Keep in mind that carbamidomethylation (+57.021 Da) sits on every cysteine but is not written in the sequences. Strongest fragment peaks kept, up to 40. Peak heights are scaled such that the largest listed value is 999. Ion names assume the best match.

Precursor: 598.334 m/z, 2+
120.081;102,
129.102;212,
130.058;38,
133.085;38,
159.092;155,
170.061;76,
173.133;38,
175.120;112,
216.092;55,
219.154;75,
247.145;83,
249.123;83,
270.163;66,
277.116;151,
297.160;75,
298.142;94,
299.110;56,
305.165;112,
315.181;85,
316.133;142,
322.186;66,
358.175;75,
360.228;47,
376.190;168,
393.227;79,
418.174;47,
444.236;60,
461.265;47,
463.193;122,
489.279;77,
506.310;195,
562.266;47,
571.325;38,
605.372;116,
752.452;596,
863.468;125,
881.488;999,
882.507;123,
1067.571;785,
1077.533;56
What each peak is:
881.488: y7+
1067.571: y8+
752.452: y6+
506.310: y4+
376.190: int(EFV)
159.092: imm(W)
863.468: y7-H2O+
605.372: y5+
305.165: y2-NH3+
175.120: y1+
120.081: imm(F)
315.181: b2+
247.145: int(FV)
393.227: y3+
489.279: y4-NH3+
358.175: int(EFV-H2O)
322.186: y2+
360.228: int(FVL)
562.266: int(WEFV)
Candidate sequences: {"KWEFVLAFR": 0.99}
Chemical formula: C60H86N14O12; Backbone bonds with an ion: 8 of 8; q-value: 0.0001; Precursor neutral mass: 1194.653 Da; Order not fixed by the main ion series: none

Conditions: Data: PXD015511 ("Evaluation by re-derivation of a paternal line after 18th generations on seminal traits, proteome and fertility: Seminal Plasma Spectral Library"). Sample: Oryctolagus cuniculus. Pooled seminal plasma was resolved by 1D SDS-PAGE into 5 slices, in-gel trypsin digested, and analysed by nano-LC (C18, 30 min gradient) on a TripleTOF 5600 in data-dependent acquisition for a spectral library. Recorded for this sample: strain: paternal line R; material: seminal plasma; extract: 1D SDS-PAGE gel slices, in-gel trypsin digest. Cleaved with trypsin. Spectra from TripleTOF 5600.